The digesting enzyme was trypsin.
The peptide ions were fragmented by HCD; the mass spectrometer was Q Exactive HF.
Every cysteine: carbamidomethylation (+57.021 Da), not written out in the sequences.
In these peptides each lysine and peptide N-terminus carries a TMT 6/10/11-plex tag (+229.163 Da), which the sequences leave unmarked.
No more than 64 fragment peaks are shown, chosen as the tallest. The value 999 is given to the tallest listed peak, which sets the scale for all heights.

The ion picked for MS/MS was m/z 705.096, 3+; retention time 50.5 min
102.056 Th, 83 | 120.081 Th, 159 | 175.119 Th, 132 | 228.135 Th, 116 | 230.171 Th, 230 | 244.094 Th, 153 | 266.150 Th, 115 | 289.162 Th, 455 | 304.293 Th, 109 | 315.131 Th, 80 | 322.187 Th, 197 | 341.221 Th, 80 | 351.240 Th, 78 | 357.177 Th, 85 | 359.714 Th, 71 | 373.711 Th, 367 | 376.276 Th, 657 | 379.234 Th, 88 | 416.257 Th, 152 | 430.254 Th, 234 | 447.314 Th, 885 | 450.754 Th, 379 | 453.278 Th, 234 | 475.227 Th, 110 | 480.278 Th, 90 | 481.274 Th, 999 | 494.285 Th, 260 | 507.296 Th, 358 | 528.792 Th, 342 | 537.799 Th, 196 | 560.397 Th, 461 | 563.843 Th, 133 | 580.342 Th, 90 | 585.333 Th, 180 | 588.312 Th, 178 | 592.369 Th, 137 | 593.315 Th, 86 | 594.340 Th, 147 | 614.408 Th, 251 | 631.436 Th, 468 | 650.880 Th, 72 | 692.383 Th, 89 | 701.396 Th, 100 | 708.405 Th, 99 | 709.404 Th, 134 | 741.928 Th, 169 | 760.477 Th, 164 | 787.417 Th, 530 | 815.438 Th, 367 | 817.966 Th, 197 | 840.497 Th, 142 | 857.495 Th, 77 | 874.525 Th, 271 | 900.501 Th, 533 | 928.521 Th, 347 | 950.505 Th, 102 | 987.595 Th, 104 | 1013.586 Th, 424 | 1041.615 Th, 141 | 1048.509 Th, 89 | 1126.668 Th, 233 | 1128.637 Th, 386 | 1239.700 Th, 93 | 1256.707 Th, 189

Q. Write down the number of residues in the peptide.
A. Peptide length = 16 residues.

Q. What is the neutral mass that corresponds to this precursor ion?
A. 2112.266 Da, found by subtracting 1.00728 from the m/z and multiplying the difference by 3.

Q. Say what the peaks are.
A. E immonium 102.056, cleaved tag 230.171, int(NEA) 315.131, int(NLL) 341.221, int(LNE) 357.177, y1 376.276, y2 447.314, y3 560.397, y4-NH3 614.408, y4 631.436, y5 760.477, b6 787.417, y14++ 857.495, y6 874.525, b7 900.501, b8 1013.586, b9 1126.668

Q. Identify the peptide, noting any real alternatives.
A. {"AVSEGNLLLLNEALAK": 0.99}